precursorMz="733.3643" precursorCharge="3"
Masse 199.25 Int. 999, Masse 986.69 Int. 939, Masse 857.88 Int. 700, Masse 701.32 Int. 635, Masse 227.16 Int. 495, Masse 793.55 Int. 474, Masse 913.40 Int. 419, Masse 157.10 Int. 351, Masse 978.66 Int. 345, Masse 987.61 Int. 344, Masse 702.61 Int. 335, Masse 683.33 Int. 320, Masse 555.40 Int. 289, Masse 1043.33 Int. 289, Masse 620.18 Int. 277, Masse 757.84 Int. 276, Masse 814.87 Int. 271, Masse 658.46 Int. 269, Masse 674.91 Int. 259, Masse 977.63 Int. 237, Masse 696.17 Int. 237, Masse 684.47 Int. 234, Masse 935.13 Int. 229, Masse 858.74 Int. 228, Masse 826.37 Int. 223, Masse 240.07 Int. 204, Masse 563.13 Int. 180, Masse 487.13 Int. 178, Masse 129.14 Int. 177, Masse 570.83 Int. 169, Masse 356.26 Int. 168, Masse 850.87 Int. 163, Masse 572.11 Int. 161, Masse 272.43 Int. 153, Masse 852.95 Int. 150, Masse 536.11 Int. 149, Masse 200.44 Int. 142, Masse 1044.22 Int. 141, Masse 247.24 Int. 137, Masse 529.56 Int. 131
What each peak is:
555.40	y5
683.33	y6 +K
563.13	y10 2+
701.32	y12 2+ +M(ox)E
757.84	y13 2+ +L
793.55	y14 2+ +A
529.56	y14 3+
857.88	y15 2+ +E
986.69	y17 2+ +EQ
1043.33	y18 2+ +L
227.16	b2 +LL
356.26	b3 +E
129.14	y1-H2O
977.63	y17-H2O 2+
199.25	a2
Best hit: LLEQEALM(ox)EQQDAKSPSHK
Probability: 99%
Not ruled out: n/a
Theoretical neutral mass: 2197.0685 Da
Precursor mass error: +1.2 ppm
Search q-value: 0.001
Protein match: Formin-like protein 2 (Fmnl2, A2APV2)
Residues whose order the peaks leave open: M8-E9, Q10-A13, S15-K19

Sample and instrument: Sampled organism(s): Mus musculus. Sample conditions: strain: Swiss; material: brain synaptic membrane fraction; time: postnatal day 15; extract: immunoprecipitation, on-bead tryptic digest. Protein cleavage by trypsin. MS instrument: Orbitrap Fusion Lumos | fragmentation: HCD. Fragments were measured at unit resolution, so match them within 0.5 m/z.